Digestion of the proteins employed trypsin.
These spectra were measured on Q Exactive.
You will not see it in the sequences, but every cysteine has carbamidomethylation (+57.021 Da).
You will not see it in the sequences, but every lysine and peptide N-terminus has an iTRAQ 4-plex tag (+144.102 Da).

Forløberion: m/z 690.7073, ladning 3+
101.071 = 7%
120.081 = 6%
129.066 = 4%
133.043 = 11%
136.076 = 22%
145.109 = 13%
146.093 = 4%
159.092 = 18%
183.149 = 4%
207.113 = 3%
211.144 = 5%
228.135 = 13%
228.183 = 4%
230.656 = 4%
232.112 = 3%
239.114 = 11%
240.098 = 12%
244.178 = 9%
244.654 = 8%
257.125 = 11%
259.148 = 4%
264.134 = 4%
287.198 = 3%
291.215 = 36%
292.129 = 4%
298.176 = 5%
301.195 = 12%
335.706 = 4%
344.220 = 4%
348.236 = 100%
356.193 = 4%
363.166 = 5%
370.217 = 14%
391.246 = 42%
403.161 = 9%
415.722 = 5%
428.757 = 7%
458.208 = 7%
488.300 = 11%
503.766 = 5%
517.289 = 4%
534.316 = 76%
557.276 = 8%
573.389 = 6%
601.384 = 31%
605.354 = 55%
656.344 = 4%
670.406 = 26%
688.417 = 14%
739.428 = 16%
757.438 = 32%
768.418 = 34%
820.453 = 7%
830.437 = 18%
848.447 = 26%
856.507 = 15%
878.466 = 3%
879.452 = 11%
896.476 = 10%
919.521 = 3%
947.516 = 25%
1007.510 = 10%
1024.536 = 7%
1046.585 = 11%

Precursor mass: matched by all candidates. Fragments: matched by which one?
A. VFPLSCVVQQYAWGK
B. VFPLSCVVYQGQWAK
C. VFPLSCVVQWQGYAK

A, that is, VFPLSCVVQQYAWGK.

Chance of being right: 0.99
Assignments:
y1: 291.215
y2: 348.236
y3: 534.316
y4: 605.354
y5: 768.418
y6: 896.476
y7: 1024.536
b1: 244.178
b2: 391.246
b3: 488.300
b4: 601.384
b5: 688.417
b6: 848.447
b7: 947.516
b8: 1046.585
y3-NH3: 517.289
y3-NH3++: 259.148
y6-NH3: 879.452
y7-NH3: 1007.510
b5-H2O: 670.406
b6-H2O: 830.437
a4: 573.389
a6: 820.453
a7: 919.521
int(PL-CO): 183.149
int(PL): 211.144
int(VQ): 228.135
int(QQ): 257.125
int(QY-CO): 264.134
int(QY): 292.129
int(PLS): 298.176
int(VQQ): 356.193
int(QYA): 363.166
int(PLSC): 458.208
int(PLSCV): 557.276
int(PLSCVV): 656.344
Imm-Q: 101.071
Imm-F: 120.081
Imm-C(cam): 133.043
Imm-Y: 136.076
Imm-W: 159.092
tag ion: 145.109